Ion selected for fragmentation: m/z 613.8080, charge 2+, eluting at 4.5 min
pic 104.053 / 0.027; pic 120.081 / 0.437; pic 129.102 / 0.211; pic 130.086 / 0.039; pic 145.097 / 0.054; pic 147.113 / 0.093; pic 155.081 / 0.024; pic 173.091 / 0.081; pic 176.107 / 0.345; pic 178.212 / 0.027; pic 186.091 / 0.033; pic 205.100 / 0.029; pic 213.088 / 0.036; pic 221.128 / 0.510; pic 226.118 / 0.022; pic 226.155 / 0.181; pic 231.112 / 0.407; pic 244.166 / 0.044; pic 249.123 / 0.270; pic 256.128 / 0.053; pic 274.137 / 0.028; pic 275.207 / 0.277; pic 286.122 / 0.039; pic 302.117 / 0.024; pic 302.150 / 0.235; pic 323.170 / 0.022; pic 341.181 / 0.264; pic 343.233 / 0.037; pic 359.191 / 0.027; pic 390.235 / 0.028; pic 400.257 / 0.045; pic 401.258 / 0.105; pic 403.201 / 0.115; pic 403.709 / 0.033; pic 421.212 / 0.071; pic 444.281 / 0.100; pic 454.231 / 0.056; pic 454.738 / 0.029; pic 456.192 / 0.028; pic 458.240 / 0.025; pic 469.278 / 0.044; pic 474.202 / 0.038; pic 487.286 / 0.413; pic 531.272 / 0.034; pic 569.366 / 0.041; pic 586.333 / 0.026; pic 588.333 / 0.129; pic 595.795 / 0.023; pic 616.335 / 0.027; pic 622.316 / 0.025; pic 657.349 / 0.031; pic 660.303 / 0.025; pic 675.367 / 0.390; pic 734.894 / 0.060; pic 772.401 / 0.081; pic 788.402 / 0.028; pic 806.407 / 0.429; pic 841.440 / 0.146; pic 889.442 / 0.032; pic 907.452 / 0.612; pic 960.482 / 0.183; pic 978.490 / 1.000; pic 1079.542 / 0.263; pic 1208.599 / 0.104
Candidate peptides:
  FTATMSTPDKK (prob. 99%)
Formula: C53H87N13O18S
Calculated monoisotopic mass: 1225.6013 Da
Intensity explained: 80%
Bond coverage: 10 of 10
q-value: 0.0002
Order not shown by the fragments: none
Peak identities: y1 (147.11) | y2 (275.21) | y3 (390.24) | y4 (487.29) | y5 (588.33) | y6 (675.37) | y7 (806.41) | y7²⁺ (403.71) | y8 (907.45) | y8²⁺ (454.23) | y9 (978.49) | y10 (1079.54) | b2 (249.12) | b4 (421.21) | y1-H2O (129.10) | y1-NH3 (130.09) | y4-H2O (469.28) | y6-H2O (657.35) | y7-H2O (788.40) | y8-H2O (889.44) | y9-H2O (960.48) | y10-H2O²⁺ (531.27) | b2-H2O (231.11) | b3-H2O (302.15) | b4-H2O (403.20) | a2 (221.13) | internal TA-CO (145.10) | internal TA-H2O (155.08) | internal TA (173.09) | internal PD (213.09) | internal TAT-H2O (256.13) | internal TAT (274.14) | internal PDK (341.18) | Imm-M (104.05) | Imm-F (120.08)

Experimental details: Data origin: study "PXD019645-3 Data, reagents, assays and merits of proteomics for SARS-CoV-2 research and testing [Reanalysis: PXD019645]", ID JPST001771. Experimental condition: material: cells. Proteolysis: trypsin. Instrument used: Orbitrap Fusion Lumos.